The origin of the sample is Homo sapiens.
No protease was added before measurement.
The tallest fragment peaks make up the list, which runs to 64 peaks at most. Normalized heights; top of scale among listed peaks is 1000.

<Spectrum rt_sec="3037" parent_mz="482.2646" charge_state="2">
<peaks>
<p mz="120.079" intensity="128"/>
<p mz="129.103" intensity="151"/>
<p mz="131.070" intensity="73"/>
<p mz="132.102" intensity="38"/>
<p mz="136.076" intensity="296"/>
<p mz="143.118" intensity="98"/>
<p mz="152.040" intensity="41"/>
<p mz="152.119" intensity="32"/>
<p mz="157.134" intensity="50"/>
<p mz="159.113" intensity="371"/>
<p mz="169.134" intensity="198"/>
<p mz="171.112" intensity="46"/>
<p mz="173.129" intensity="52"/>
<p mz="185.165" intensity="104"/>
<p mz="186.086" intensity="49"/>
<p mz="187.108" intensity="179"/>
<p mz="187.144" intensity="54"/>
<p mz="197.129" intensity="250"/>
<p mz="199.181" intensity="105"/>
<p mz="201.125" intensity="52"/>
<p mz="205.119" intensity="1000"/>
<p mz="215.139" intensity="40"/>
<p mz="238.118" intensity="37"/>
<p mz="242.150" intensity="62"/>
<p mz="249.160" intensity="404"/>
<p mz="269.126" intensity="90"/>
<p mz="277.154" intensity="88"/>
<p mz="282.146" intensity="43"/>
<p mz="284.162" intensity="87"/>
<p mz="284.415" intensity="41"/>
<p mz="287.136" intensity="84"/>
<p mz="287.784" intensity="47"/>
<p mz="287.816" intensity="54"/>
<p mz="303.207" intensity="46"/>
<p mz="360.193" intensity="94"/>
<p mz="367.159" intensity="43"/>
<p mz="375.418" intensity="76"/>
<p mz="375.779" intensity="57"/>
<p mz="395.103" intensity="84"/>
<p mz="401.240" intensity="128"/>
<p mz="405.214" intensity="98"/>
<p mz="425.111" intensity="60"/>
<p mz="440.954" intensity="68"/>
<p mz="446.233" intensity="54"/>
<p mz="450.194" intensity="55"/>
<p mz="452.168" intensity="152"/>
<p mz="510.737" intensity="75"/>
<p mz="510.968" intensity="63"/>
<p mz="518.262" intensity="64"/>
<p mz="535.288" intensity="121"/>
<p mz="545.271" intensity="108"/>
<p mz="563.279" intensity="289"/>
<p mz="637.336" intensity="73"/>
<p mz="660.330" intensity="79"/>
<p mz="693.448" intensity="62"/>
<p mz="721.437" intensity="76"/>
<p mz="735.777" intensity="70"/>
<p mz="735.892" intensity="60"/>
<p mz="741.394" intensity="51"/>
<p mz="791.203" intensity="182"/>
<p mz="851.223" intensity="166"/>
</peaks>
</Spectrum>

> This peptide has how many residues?
The peptide has 9 residues.

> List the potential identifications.
YIQGTPVSV
Certainty: very high, 98%

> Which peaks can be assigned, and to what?
205.12	y2
249.16	a2
136.08	immonium Y
563.28	b5
187.11	y2-H2O
401.24	y4
535.29	a5
545.27	b5-H2O
405.21	b3
269.13	internal QGT-H2O
277.15	b2
284.16	internal PVS
287.14	internal QGT
660.33	b6
741.39	b7-H2O

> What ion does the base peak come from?
m/z 205.119 = y2; the last 2 residues (SV), charge 1+.

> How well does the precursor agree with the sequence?
Calc. m/z 482.2609, error +7.6 ppm.